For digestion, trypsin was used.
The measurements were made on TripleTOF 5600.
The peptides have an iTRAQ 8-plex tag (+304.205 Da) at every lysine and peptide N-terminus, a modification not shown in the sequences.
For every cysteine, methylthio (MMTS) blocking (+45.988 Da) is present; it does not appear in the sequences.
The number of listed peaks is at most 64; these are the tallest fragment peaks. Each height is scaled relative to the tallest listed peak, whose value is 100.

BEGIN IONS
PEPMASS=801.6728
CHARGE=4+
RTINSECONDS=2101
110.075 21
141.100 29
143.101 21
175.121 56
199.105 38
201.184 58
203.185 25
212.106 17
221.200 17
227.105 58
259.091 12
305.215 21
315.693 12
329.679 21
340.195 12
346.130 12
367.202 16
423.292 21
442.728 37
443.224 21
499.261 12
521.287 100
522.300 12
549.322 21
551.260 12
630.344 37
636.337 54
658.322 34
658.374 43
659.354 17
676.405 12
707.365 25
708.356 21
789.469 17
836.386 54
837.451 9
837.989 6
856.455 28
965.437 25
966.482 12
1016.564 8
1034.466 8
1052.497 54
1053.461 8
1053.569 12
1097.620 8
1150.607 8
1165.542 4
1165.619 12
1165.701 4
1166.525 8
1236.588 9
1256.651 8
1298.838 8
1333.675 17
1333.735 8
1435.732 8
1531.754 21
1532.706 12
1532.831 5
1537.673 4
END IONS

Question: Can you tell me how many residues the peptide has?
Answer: A total of 25 residues.

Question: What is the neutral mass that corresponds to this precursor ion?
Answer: 3202.662 Da [(m/z − 1.00728) × 4].

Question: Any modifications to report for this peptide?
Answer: No modification to report.

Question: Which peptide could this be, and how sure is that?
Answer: TDHPEIGEGKPTPALSEEASSSSIR
Chance of being right: 99%

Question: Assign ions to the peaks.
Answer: 175.12 (y1) | 636.34 (y6) | 707.37 (y7) | 965.44 (y9) | 1052.50 (y10) | 1236.59 (y12) | 1333.68 (y13) | 1531.75 (y15) | 521.29 (b2) | 329.68 (b3^2+) | 442.73 (b5^2+) | 499.26 (b6^2+) | 1034.47 (y10-H2O) | 658.32 (y13-H2O^2+) | 630.34 (a3) | 305.22 (whole tag)

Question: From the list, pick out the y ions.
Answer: y1, y6, y7, y9, y10, y12, y13 and y15.

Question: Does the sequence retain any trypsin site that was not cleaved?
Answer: None present.